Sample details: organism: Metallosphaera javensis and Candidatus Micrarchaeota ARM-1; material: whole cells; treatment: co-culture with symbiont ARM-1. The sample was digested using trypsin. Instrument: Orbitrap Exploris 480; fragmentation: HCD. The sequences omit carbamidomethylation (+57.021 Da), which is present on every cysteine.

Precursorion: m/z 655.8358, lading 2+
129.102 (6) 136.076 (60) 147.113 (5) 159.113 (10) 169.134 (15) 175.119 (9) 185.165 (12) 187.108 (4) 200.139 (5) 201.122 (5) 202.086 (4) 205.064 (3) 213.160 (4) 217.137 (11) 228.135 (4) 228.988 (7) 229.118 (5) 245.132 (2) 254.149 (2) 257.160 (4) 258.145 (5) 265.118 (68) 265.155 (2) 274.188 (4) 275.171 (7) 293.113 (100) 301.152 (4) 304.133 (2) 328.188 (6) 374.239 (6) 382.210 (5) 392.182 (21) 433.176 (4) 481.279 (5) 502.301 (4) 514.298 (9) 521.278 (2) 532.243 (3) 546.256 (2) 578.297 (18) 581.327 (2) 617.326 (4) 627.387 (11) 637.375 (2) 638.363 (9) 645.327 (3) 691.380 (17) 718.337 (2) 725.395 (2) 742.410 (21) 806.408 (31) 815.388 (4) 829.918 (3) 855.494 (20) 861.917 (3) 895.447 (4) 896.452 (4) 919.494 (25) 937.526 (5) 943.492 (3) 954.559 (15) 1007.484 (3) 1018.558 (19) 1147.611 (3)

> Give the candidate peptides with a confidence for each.
YEVIDIGM[Oxidation]VQK
Confidence: 0.99
Other contenders: none

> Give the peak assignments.
129.102 (y(1)-H2O); 136.076 (immonium Y); 147.113 (y(1)); 185.165 (internal VI-CO); 200.139 (internal VQ-CO); 201.122 (internal EV-CO); 205.064 (internal GM[Oxidation]); 213.160 (internal VI); 228.135 (internal VQ); 229.118 (internal EV); 257.160 (y(2)-H2O); 258.145 (y(2)-NH3); 265.118 (a(2)); 275.171 (y(2)); 293.113 (b(2)); 304.133 (internal GM[Oxidation]V); 328.188 (internal VID); 374.239 (y(3)); 392.182 (b(3)); 433.176 (internal DIGM[Oxidation]); 514.298 (y(5)-CH4SO); 521.278 (y(4)); 578.297 (y(5)); 627.387 (y(6)-CH4SO); 691.380 (y(6)); 742.410 (y(7)-CH4SO); 806.408 (y(7)); 855.494 (y(8)-CH4SO); 919.494 (y(8)); 954.559 (y(9)-CH4SO); 1018.558 (y(9)); 1147.611 (y(10))